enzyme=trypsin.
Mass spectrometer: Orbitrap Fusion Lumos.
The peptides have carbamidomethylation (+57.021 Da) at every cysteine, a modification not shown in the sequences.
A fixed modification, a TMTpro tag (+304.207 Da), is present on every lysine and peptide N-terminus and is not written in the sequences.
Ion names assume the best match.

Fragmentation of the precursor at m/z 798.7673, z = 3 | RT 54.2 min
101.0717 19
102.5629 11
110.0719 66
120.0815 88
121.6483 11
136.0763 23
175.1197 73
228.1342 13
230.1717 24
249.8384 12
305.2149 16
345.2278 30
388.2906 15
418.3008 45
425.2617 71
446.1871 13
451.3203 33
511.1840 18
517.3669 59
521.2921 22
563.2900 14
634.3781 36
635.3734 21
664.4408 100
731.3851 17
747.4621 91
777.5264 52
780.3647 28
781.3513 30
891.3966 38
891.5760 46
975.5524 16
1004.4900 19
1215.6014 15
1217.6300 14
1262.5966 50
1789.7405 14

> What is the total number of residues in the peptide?
It contains 18 residues.

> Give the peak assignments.
m/z 101.07: Q immonium
m/z 120.08: F immonium
m/z 175.12: y(1)
m/z 228.13: int(LN)
m/z 305.21: cleaved tag
m/z 345.23: y(3)
m/z 418.30: b(1)
m/z 517.37: b(2)
m/z 664.44: b(3)
m/z 731.39: y(6)
m/z 777.53: b(4)
m/z 891.40: y(7)
m/z 891.58: b(5)
m/z 1004.49: y(8)
m/z 1262.60: y(11)

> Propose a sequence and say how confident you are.
LVFLNLQGNSLCQEEGIR (prob. 99%)